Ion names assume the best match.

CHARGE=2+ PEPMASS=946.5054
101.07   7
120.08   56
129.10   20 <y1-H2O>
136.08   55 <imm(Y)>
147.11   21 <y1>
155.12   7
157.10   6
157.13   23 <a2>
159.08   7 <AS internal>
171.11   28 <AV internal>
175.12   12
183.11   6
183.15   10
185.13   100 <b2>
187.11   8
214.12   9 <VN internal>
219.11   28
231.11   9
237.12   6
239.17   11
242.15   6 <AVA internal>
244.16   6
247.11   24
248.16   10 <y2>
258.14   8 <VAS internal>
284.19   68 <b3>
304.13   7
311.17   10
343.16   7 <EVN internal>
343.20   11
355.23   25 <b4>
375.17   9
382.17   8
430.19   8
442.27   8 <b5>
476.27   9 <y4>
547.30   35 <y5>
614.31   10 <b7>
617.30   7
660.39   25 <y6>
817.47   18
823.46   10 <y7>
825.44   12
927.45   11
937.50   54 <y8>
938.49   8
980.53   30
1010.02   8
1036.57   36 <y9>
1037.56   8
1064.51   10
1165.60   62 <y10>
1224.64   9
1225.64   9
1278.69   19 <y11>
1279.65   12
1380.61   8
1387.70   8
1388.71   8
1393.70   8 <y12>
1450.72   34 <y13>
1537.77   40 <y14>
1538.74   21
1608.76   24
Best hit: LAVASGDIEVNYLADITK (confident)
PTMs: none; Elemental formula: C84H138N20O29; Calculated monoisotopic mass: 1890.9939 Da; Explained intensity: 62%; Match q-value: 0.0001; From protein: Phage integrase (VC_0516, Q9KUK2); Position in protein: 184-201; Organism: Vibrio cholerae; Measured neutral mass: 1890.996 Da; Order taken from the database: L1-A2, D15-I16

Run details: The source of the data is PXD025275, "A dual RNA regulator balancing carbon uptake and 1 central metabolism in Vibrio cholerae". The sample under study is from Vibrio cholerae O1 biovar El Tor str. N16961. Conditions of this sample: material: cell lysate immunoprecipitate; genotype: wild type with empty vector control; treatment: anti-FLAG pull-down; medium: LB; time: mid-log phase. The proteins had been digested by trypsin. The fragmentation method was HCD, and the measurements were made on Q Exactive Plus.